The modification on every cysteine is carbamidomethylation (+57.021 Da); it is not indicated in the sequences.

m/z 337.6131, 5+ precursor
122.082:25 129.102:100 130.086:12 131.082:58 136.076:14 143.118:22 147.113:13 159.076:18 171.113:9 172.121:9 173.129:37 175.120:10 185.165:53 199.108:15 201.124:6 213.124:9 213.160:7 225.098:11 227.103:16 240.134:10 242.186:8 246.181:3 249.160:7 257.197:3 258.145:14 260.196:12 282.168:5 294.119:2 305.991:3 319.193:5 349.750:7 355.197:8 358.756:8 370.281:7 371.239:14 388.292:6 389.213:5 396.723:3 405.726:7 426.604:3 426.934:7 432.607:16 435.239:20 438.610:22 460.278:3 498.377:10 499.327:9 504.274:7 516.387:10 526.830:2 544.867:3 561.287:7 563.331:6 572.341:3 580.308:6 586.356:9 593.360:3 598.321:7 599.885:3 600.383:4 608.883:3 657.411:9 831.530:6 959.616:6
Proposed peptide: SAVIPEKKDTVKKLK
Confidence: secure
Also possible: -
Elemental formula: C76H138N20O22 | Calculated monoisotopic mass: 1683.0295 Da | Matched intensity: 47% | Cleavages seen: 11 of 14 | Protein: STAM-binding protein (STAMBP, O95630) | Measured neutral mass: 1683.029 Da | Residues the ladder does not order: S1-A2, E6-K7, T10-V11
What each peak is:
y1: 147.113
y2: 260.196
y3: 388.292
y4: 516.387
y6(2+): 358.756
y7: 831.530
y8: 959.616
y10(2+): 608.883
y11(2+): 657.411
y11(3+): 438.610
b2: 159.076
b3: 258.145
y1-H2O: 129.102
y1-NH3: 130.086
y2-H2O: 242.186
y3-H2O: 370.281
y4-H2O: 498.377
y6-H2O(2+): 349.750
y10-H2O(2+): 599.885
b3-H2O: 240.134
a2: 131.082
internal PEK: 355.197
internal PEKKD: 598.321
y10-H2O(2+) iso1: 600.383

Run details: The sample was prepared from Homo sapiens. Peptides were produced with trypsin as the protease. Fragmentation was carried out by HCD.